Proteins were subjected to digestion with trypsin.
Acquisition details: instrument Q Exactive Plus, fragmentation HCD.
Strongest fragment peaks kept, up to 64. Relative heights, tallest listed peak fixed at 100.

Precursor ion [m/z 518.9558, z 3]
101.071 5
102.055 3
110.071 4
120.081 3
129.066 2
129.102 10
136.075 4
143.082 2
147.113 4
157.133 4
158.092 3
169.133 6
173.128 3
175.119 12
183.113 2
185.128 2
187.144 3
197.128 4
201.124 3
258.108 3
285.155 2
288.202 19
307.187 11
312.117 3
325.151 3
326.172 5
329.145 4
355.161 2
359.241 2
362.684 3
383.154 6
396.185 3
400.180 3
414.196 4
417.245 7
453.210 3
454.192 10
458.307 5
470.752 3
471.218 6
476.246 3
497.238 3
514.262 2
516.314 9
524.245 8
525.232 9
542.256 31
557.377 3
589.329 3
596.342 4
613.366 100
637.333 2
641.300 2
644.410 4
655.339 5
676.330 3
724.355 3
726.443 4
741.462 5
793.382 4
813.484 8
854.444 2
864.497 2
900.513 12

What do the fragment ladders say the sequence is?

The 3+ precursor ion, m/z 518.9558, has neutral mass 1553.846 Da.

y series, reading in from the C-terminus, initial value water plus a proton (19.018):
y1 175.119: +156.101 = R
y2 288.202: +113.083 = L/I
y3 417.245: +129.043 = E
y4 516.314: +99.069 = V
y5 613.366: +97.052 = P
y6 726.443: +113.077 = L/I
y7 813.484: +87.041 = S
y8 900.513: +87.029 = S
Spacing between the final y ion and MH+: 654.34 = a gap (residues unknown)

b ladder from the N-terminus, baseline proton = 1.007:
b2 258.108: +257.101 = a gap that could be A + W, or E + Q
b3 329.145: +71.037 = A
b4 400.180: +71.035 = A
b5 471.218: +71.038 = A
b6 542.256: +71.038 = A
b7 655.339: +113.083 = L/I

Result: {257.101}AAAALSSLPVELR, incomplete where a mass is shown. L stands for leucine or isoleucine, which have the same mass.

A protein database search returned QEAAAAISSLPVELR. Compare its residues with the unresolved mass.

QE accounts for the 257.101 gap (calc. 257.101).
The whole peptide comes to 1553.841 Da, against 1553.846 measured.

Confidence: secure, 99%
Peak assignments:
- 101.071: a1
- 102.055: E immonium
- 143.082: internal-AA
- 157.133: internal-AI-CO
- 158.092: y1-NH3
- 169.133: internal-PV-CO
- 173.128: internal-IS-CO
- 175.119: y1
- 183.113: internal-IS-H2O
- 185.128: internal-AI
- 197.128: internal-PV
- 201.124: internal-IS
- 258.108: b2
- 285.155: internal-AAAA
- 288.202: y2
- 307.187: y5++
- 312.117: b3-NH3
- 326.172: internal-PVE
- 329.145: b3
- 383.154: b4-NH3
- 400.180: b4
- 417.245: y3
- 453.210: b5-H2O
- 454.192: b5-NH3
- 471.218: b5
- 514.262: a6
- 516.314: y4
- 524.245: b6-H2O
- 525.232: b6-NH3
- 542.256: b6
- 596.342: y5-NH3
- 613.366: y5
- 637.333: b7-H2O
- 655.339: b7
- 724.355: b8-H2O
- 726.443: y6
- 813.484: y7
- 900.513: y8